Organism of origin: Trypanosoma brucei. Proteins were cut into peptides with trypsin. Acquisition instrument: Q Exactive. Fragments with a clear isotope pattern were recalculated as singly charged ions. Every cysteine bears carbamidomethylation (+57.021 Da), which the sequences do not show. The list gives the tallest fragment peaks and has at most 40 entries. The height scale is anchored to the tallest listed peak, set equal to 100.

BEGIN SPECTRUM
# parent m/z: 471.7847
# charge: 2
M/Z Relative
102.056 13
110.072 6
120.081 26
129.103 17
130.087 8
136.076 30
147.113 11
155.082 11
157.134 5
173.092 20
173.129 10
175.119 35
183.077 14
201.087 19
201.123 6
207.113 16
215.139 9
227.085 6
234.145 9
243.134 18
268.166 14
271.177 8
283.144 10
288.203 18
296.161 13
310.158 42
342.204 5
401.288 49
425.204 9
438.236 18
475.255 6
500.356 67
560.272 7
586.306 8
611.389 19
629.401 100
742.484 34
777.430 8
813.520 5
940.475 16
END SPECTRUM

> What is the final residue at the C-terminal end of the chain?
Arginine, symbol R.

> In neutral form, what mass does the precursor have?
Taking the proton mass 1.00728 off the m/z and then multiplying by 2 gives 941.555 Da.

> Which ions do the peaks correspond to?
y1 +R: 175.119
y2 +I: 288.203
y3 +L: 401.288
y4 +V: 500.356
y5 +E: 629.401
y6 +I: 742.484
y7 +A: 813.520
b2 +EA: 201.087
y2-17: 271.177
y5-18: 611.389
b2-18: 183.077
b3-18: 296.161
b4-18: 425.204
a1: 102.056
a2: 173.092
internal IE-28: 215.139
internal IE: 243.134
internal IEV: 342.204

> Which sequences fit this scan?
EAIEVLIR (99%)

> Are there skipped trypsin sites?
There are none.

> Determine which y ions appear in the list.
y1, y2, y3, y4, y5, y6 and y7.

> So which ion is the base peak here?
Identity of m/z 629.401: y5 - the last 5 residues (EVLIR), charge 1+.

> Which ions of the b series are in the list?
b2.